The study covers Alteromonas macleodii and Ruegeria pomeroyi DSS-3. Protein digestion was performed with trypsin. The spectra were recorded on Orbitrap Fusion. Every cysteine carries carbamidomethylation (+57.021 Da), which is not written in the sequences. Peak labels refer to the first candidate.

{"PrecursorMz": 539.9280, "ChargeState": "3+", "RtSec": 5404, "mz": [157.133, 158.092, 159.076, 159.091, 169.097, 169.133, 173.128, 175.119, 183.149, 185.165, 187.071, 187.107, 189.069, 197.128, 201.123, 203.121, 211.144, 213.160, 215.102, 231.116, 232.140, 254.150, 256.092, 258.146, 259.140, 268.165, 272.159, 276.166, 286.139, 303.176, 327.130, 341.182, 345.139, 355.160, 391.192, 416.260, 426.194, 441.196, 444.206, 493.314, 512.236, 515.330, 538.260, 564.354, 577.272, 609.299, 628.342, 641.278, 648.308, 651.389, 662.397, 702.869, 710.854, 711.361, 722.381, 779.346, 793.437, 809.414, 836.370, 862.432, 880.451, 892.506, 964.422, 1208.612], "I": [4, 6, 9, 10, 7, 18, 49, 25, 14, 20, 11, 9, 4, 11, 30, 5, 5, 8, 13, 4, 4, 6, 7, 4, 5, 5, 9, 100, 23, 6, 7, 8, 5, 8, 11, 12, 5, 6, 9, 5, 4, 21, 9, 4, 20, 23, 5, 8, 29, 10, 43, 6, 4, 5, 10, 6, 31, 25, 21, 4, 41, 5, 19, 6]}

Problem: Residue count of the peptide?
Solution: Residue count: 16.

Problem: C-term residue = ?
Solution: Arginine (R)

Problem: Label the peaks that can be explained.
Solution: 158.092: y1-NH3; 159.091: immonium W; 175.119: y1; 187.107: a2; 215.102: b2; 258.146: a3; 259.140: y2-NH3; 268.165: PIG internal; 276.166: y2; 286.139: b3; 345.139: DASA internal; 355.160: b4-H2O; 391.192: y3; 426.194: b5-H2O; 444.206: b5; 577.272: y4; 648.308: y5; 711.361: b8; 779.346: y6; 836.370: y7; 964.422: y9

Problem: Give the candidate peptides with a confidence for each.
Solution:
#1 VDASAPIGAGMAWDTR 99%
Another precursor seems to contribute: ADVMFVIQR/2 at m/z 539.79, with 187.071: b2; 303.176: y2; 416.260: y3; 515.330: y4; 662.397: y5; 793.437: y6; 892.506: y7